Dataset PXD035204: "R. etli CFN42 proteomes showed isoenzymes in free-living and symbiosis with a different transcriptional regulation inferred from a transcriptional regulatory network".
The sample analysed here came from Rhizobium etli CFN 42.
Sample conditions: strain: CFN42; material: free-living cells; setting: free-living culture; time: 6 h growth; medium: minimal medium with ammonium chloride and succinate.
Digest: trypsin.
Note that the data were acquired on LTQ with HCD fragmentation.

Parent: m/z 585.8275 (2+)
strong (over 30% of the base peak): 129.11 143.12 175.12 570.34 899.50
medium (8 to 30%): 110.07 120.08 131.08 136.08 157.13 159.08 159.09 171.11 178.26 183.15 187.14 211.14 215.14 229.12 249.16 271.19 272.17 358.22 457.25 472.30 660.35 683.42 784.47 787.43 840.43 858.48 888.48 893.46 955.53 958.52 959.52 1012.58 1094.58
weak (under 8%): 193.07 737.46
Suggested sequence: SALDTLINAPR
Reliability: firm
Could also be: n/a
Modified residues: none; Calculated monoisotopic mass: 1169.6404 Da; Precursor mass error: +0.0 ppm; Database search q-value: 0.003; Source protein: Peptidoglycan binding protein (Involved in cell wall degradation) (RHE_CH01507, Q2KA26); Neutral mass: 1169.640 Da; Order not shown by the fragments: S1-A2, L3-D4, N8-A9
Matched peaks: 899.50 b9, 570.34 y5, 175.12 y1, 784.47 y7, 683.42 y6, 457.25 y4, 272.17 y2, 159.08 b2, 131.08 a2, 1012.58 y9